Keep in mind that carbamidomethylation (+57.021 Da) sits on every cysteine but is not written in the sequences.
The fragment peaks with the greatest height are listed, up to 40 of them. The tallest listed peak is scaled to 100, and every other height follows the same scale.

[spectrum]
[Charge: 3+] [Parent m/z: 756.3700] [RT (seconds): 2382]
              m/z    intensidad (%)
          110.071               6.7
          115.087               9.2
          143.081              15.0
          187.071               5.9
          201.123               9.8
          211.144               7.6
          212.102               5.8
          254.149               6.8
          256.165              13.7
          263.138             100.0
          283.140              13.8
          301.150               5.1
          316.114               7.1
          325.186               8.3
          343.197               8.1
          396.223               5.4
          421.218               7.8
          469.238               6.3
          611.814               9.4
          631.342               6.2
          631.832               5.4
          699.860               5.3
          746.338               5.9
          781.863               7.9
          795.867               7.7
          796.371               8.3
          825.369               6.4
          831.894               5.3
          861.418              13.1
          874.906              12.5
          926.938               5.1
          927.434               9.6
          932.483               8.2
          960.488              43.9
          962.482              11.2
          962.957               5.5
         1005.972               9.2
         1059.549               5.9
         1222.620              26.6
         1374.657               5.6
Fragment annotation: H immonium (110.07); a2 (115.09); b2 (143.08); internal EG (187.07); internal LS (201.12); b3 (256.17); y2 (263.14); internal EGE (316.11); b4-H2O (325.19); b4 (343.20); b5-H2O (396.22); internal PSHV (421.22); internal PQDK (469.24); y11²⁺ (611.81); b17-H2O²⁺ (831.89); y16-NH3²⁺ (874.91); y17²⁺ (926.94); y17²⁺ iso1 (927.43); y19²⁺ (1005.97); y11 (1222.62)
Assignment: AALSASEGEEVPQDKAPSHVPF picked at isotope +1 - fairly confident
Molecular formula: C99H152N26O35
Calculated monoisotopic mass: 2265.0913 Da
Share of listed intensity explained: 60%
Neutral mass: 2266.088 Da (M+1 peak)
Order taken from the database: S6-V11, P12-V20, P21-F22

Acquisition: Organism: Homo sapiens. Fragmentation mode: HCD.